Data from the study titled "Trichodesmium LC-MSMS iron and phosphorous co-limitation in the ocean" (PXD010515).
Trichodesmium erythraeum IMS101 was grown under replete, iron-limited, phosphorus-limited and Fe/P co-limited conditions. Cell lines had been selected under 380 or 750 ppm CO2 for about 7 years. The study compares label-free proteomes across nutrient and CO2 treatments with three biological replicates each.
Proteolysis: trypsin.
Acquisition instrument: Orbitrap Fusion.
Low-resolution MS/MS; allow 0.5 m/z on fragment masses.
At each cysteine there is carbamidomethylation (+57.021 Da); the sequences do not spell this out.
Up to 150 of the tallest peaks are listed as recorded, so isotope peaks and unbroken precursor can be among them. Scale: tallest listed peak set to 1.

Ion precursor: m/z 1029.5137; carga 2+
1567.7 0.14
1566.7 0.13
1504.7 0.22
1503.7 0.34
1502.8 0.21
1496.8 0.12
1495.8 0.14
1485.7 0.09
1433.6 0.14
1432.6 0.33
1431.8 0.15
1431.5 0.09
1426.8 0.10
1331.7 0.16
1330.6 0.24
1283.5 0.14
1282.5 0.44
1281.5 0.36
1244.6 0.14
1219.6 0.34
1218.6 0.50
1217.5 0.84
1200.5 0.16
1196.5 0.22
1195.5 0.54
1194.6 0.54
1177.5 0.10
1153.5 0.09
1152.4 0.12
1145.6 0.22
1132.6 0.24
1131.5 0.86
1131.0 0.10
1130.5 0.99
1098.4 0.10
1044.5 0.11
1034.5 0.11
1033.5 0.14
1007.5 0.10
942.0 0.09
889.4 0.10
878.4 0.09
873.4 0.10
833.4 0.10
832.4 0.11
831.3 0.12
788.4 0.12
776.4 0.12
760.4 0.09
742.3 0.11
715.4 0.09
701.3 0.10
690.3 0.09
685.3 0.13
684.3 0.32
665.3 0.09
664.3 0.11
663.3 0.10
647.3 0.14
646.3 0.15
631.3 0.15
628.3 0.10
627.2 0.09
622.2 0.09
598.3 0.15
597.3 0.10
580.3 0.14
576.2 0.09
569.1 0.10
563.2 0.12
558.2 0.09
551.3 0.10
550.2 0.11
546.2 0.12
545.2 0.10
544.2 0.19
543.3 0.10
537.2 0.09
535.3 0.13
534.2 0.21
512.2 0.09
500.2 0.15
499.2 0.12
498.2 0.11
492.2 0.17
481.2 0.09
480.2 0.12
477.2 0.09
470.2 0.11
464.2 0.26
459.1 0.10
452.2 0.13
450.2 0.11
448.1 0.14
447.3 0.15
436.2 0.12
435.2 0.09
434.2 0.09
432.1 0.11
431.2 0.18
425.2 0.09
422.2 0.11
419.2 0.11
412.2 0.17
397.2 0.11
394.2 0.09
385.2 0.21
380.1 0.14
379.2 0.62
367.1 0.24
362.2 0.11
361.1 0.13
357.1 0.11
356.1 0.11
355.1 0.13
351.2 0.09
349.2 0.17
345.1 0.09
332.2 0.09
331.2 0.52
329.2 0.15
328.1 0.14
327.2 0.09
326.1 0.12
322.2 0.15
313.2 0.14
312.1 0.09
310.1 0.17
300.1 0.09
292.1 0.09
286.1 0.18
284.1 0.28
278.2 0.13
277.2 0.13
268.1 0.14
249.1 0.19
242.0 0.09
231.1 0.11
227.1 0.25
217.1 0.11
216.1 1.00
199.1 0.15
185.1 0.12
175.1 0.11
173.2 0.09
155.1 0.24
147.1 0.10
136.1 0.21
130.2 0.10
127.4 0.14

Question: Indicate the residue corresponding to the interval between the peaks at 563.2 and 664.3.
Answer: Peak-to-peak difference 101.1; matches threonine (T), residue mass 101.0.

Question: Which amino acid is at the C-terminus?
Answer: Arginine [R].

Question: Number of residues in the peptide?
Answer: 18 residues long.

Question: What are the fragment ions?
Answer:
136.1 imm Y
175.1 y1
199.1 b2-NH3
216.1 b2
322.2 y2
351.2 a3
361.1 b3-H2O
379.2 b3
380.1 b3 iso1
434.2 y3-NH3
464.2 a4
492.2 b4
546.2 b5-NH3
563.2 b5
580.3 y4-H2O
598.3 y4
646.3 b6-H2O
664.3 b6
760.4 b7-NH3
1177.5 y10-NH3
1194.6 y10
1281.5 y11
1495.8 y13
1496.8 y13 iso1
1566.7 y14
1567.7 y14 iso1

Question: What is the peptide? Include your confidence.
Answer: SQYIATLSPGSILEM[Oxidation]EFR 99%